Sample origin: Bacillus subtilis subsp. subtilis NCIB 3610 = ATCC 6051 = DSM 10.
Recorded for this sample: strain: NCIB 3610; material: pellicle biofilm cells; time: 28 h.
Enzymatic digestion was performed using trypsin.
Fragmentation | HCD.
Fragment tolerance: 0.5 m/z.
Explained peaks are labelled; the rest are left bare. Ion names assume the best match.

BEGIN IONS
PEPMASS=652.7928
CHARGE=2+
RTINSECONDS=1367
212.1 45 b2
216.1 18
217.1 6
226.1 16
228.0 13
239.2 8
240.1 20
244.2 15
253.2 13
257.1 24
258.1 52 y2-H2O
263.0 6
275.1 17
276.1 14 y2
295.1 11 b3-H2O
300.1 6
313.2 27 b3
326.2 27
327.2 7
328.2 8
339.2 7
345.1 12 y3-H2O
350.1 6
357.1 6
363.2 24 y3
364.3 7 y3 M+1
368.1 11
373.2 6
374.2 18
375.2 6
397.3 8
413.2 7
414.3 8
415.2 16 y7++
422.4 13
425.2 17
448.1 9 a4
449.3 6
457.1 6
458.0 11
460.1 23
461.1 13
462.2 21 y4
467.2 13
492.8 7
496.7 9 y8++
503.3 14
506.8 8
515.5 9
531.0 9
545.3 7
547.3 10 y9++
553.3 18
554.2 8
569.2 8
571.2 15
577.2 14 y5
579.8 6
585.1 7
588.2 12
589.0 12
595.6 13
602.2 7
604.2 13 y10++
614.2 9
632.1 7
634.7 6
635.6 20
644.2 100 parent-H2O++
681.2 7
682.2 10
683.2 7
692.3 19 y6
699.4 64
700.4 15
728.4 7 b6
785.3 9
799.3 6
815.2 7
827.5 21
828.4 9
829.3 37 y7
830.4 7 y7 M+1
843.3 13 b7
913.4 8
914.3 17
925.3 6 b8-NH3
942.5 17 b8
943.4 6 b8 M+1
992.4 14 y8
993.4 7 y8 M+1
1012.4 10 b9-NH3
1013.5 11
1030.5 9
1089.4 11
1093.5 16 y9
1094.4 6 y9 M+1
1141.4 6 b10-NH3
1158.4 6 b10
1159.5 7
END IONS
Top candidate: PNTYHDDVSEK (high)
PTMs: none; Elemental formula: C55H81N15O22; Monoisotopic mass: 1303.5681 Da; Intensity explained: 41%; Backbone bonds with an ion: 10 of 10; Observed mass: 1303.571 Da; Termini: one end was not made by the enzyme; Order not fixed by the main ion series: none